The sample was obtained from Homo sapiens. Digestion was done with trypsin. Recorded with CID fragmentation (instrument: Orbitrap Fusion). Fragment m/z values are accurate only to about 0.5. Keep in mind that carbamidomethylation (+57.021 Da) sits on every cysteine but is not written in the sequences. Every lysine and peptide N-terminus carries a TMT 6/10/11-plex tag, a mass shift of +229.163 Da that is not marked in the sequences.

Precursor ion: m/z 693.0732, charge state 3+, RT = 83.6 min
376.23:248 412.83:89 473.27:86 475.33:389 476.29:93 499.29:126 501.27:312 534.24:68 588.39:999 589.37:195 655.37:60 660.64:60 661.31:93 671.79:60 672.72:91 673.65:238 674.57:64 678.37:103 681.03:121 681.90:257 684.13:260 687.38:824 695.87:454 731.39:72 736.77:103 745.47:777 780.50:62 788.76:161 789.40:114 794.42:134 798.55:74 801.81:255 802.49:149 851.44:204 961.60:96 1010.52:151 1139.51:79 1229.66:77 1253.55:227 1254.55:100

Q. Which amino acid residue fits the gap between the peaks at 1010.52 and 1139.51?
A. gap=128.99; residue=glutamate (E); residue mass=129.04

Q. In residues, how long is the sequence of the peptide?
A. Residue count: 15.

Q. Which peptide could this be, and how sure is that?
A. TGLPPVTDENHVIVK
Confidence: 0.99

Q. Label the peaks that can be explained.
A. y1 (376.23), y5++ (412.83), a3 (473.27), y2 (475.33), y2 isotope (476.29), b3 (501.27), y7++ (534.24), y3 (588.39), y3 isotope (589.37), b5-NH3 (678.37), b11++ (695.87), y11-H2O++ (731.39), b12++ (745.47), y12++ (788.76), b6 (794.42), b13++ (801.81), b14++ (851.44), b8 (1010.52), b9 (1139.51), b10 (1253.55), b10 isotope (1254.55)

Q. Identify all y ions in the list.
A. y1, y2, y3, y5, y7 and y12.

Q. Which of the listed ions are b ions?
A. b3, b6, b8, b9, b10, b11, b12, b13 and b14.

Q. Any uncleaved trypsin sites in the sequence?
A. Missed sites: 0.

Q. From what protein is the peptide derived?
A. Microtubule-associated protein 2 (MAP2, P11137), residues 845 to 859.